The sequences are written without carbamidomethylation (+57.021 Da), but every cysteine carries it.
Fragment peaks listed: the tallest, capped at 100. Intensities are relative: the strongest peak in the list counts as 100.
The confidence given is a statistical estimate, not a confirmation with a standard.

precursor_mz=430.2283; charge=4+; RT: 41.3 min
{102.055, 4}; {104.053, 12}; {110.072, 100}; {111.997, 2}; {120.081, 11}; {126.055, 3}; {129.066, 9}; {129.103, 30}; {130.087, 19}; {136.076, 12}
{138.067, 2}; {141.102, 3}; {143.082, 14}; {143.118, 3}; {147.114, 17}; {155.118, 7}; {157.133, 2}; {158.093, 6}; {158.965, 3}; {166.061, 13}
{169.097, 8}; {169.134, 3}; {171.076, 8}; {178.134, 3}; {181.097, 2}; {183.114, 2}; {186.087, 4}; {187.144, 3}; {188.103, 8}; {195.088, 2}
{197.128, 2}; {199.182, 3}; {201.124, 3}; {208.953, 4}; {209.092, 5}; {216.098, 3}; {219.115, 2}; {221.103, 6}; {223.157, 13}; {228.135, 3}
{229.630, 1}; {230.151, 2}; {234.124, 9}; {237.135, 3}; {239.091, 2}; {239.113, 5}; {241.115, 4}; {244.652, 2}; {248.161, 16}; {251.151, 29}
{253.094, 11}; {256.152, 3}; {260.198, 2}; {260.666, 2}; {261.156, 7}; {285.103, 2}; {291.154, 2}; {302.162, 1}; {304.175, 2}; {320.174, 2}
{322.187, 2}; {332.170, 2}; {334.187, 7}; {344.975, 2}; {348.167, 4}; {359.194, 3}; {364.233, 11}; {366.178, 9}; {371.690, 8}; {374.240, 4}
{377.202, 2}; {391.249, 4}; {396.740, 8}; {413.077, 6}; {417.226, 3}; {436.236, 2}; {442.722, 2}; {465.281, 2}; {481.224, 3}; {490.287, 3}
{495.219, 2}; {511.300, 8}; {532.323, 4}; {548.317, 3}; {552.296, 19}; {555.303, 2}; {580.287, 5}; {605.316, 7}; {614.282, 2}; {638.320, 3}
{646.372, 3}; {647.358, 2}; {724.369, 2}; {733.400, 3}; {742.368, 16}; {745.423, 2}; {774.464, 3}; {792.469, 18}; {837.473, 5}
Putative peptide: NTPVHM[Oxidation]VMPALHLNK
Probability: 55%
Alternatives: NTPVHMVM[Oxidation]PALHLNK, 45%
Annotated peaks for the first candidate:
y1+ 147.114
y2+ 261.156
y3+ 374.240
y4+ 511.300
y4++ 256.152
y7+ 792.469
y7++ 396.740
y11+++ 436.236
b2+ 216.098
y1-H2O+ 129.103
y1-NH3+ 130.087
a2+ 188.103
internal ALH 322.187
internal PVH 334.187
internal PVHM[Oxidation] 481.224
internal PALHL 532.323
internal PVHM[Oxidation]V 580.287
internal PALHLN 646.372
imm. M 104.053
imm. H 110.072
Probable co-eluting peptide: IIHTTLNAIHDIETK (4+, m/z 430.49): y2+ 248.161, b3+ 364.233, y3+ 377.202, b4+ 465.281, y4+ 490.287, y5+ 605.316

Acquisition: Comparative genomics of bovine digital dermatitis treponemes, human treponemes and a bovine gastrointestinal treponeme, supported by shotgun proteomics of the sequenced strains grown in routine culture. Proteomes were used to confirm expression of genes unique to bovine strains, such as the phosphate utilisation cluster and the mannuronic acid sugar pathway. The sample: organism: Treponema pedis; material: cell pellet. The digest was prepared with trypsin. Recorded on Q Exactive.